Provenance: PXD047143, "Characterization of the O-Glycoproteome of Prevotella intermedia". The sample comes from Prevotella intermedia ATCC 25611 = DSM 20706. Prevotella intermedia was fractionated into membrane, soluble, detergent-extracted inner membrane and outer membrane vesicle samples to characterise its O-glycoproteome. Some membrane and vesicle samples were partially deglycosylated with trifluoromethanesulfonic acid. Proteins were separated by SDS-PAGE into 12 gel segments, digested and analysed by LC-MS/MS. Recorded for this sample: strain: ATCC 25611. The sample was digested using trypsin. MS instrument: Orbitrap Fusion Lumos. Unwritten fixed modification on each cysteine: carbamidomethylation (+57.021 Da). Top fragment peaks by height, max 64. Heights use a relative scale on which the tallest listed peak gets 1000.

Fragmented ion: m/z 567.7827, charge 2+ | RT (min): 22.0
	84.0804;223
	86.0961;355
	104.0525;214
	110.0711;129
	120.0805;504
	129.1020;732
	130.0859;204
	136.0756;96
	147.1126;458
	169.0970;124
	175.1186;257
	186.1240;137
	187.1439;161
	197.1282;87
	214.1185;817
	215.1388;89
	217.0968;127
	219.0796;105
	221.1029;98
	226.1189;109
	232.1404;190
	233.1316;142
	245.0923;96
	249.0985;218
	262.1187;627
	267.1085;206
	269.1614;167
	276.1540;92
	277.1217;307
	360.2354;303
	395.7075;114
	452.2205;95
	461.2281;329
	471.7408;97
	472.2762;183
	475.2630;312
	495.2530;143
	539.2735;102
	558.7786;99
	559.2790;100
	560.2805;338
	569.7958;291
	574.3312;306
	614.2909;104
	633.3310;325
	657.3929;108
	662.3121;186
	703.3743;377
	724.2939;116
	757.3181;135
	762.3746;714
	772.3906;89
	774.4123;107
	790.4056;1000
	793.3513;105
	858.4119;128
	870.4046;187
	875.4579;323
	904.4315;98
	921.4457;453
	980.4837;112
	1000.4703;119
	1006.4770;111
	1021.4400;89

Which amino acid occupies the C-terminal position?
Lysine, K.

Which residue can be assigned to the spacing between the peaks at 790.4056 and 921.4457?
The spacing comes out at 131.0401. That corresponds to methionine (M), residue mass 131.0405.

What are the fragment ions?
147.11 y1+; 360.24 y3+; 475.26 y4+; 574.33 y5+; 703.37 y6+; 790.41 y7+; 395.71 y7++; 921.45 y8+; 461.23 y8++; 539.27 y10++; 214.12 b3+; 129.10 y1-H2O+; 130.09 y1-NH3+; 772.39 y7-H2O+; 452.22 y8-H2O++; 757.32 b8-H2O+; 186.12 a3+; 558.78 p-H2O++; 84.08 imm K-NH3; 104.05 imm M; 559.28 p-H2O++ iso1

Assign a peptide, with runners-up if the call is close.
GGVMSEVDGRK - 99%

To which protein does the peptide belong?
YfhO family protein (CTM58_01005, A0A2M8TS86), residues 638 to 648 (not unique: other genes encoding it, 12).

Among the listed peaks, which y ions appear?
y1, y3, y4, y5, y6, y7, y8 and y10.

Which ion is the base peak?
Ion: y7+. m/z: 790.4056. Corresponds to the last 7 residues (SEVDGRK), charge 1+.

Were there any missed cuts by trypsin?
1 altogether: after R10.